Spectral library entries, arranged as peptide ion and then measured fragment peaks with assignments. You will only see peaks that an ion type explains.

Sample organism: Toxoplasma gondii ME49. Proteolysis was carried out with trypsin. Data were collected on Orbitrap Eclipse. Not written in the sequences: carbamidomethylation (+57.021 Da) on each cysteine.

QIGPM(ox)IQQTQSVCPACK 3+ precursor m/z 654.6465
129.102|0.210 = y(1)-H2O
133.042|0.101 = C(cam) immonium
147.113|0.186 = y(1)
212.103|0.142 = int(QT-H2O)
214.155|0.234 = a(2)
230.114|0.123 = int(QT)
242.150|0.112 = b(2)
302.119|0.116 = int(GPM(ox))
307.144|0.358 = y(2)
329.127|0.158 = int(CPA)
378.180|0.122 = y(3)
475.235|1.000 = y(4)
525.250|0.137 = b(5)-H2O
526.236|0.281 = b(5)-NH3
543.262|0.366 = b(5)
635.267|0.647 = y(5)
638.333|0.164 = b(6)-H2O
656.344|0.155 = b(6)
715.347|0.135 = int(PM(ox)IQQT)
734.334|0.299 = y(6)
766.394|0.199 = b(7)-H2O
784.395|0.124 = b(7)
821.368|0.672 = y(7)
931.415|0.117 = y(8)-H2O
932.399|0.229 = y(8)-NH3
949.437|0.286 = y(8)
1050.472|0.232 = y(9)
Certainty: 0.99

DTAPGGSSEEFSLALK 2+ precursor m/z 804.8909
120.081|0.108 = F immonium
127.086|0.063 = int(PG-CO)
129.102|0.150 = y(1)-H2O
147.112|0.099 = y(1)
155.080|0.131 = int(PG)
199.071|0.256 = b(2)-H2O
270.109|0.178 = b(3)-H2O
531.352|0.096 = y(5)
652.331|0.115 = y(13)-H2O++
661.337|1.000 = y(13)++
696.849|0.076 = y(14)++
936.503|0.103 = y(8)
1023.529|0.135 = y(9)
1110.571|0.143 = y(10)
1167.592|0.161 = y(11)
1224.620|0.324 = y(12)
1321.668|0.365 = y(13)
Certainty: 0.99